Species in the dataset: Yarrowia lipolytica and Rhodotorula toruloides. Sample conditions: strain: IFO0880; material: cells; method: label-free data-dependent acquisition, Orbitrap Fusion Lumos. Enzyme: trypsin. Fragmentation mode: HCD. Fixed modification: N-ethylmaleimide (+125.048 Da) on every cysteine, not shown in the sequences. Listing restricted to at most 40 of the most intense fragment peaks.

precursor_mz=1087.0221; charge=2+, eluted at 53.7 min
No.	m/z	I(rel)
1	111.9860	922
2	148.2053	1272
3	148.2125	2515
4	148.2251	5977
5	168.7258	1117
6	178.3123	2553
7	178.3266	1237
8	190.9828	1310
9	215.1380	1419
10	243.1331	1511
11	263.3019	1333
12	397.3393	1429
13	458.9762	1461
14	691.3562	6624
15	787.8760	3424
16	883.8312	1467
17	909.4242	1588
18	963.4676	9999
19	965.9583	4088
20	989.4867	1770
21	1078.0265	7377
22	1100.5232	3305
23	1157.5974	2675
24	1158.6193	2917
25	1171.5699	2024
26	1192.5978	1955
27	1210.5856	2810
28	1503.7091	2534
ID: ELLGADAGQFAHPTDSTSLDK
Certainty: probable, 90%
Elemental formula: C93H145N25O35; Calculated monoisotopic mass: 2172.0335 Da; Error: -1.8 ppm; Bond coverage: 7 of 20; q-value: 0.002; Neutral mass: 2172.030 Da; Stretches of unproven order: E1-L2, G4-D6, G8-F10, P13-K21
Ion assignments:
mz,ion
963.47,y9
1100.52,y10
1171.57,y11
1503.71,y14
787.88,y15^2
909.42,y18^2
965.96,y19^2
243.13,b2
1210.59,b12
1192.60,b12-18
215.14,a2
1078.03,precursor-18^2